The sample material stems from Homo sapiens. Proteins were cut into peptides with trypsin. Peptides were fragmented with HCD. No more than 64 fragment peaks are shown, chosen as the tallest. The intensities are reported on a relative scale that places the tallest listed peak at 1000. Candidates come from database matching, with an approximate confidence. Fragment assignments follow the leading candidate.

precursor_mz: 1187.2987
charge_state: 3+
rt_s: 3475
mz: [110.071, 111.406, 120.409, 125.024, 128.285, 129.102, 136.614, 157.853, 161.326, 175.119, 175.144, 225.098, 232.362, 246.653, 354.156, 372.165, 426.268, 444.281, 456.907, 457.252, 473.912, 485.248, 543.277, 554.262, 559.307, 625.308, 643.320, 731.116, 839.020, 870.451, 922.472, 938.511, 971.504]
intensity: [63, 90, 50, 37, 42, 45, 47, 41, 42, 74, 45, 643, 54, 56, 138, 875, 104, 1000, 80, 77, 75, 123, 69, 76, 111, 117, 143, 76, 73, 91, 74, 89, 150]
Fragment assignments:
444.281  y4
559.307  y5
870.451  y8
971.504  y9
225.098  b2
372.165  b3
485.248  b4
643.320  b6
129.102  y1-18
426.268  y4-18
354.156  b3-18
625.308  b6-18
938.511  b9-18
457.252  a4
110.071  immonium H
Top hit: SHFISALTVVFVNSKSLSSLKIDDTPVDDPSLK [90%]
PTMs: none | Monoisotopic mass: 3558.8821 Da | Error: -2.2 ppm | Observed mass: 3558.874 Da